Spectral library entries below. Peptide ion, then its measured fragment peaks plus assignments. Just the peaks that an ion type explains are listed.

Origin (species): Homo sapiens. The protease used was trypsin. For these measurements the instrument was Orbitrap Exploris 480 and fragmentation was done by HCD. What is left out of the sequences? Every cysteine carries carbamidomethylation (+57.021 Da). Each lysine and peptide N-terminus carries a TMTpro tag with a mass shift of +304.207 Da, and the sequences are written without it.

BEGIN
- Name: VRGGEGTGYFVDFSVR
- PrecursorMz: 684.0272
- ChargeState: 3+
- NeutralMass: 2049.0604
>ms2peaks
120.080 [600] <Imm-F>
136.075 [327] <Imm-Y>
158.092 [96] <y1-NH3>
175.118 [614] <y1>
235.107 [61] <internal-FS>
257.160 [114] <y2-NH3>
274.187 [60] <y2>
305.214 [140] <intact tag>
361.219 [61] <y3>
362.170 [59] <internal-FVD>
404.282 [76] <b1>
491.260 [52] <y4-NH3>
508.287 [999] <y4>
509.782 [89] <b8++>
591.314 [278] <b9++>
623.313 [194] <y5>
664.848 [246] <b10++>
678.023 [86] <p-H2O+++>
714.384 [105] <b11++>
722.383 [210] <y6>
771.896 [628] <b12++>
845.428 [51] <b13++>
869.449 [279] <y7>
879.940 [57] <b14-H2O++>
1001.535 [107] <b8-NH3>
1018.559 [61] <b8>
1032.514 [83] <y8>
1089.534 [144] <y9>
1153.626 [66] <a9>
1181.620 [58] <b9>
1190.581 [58] <y10>
1247.607 [134] <y11>
1328.692 [59] <b10>
1433.661 [52] <y13>
1490.690 [149] <y14>
END
Reliability: 0.99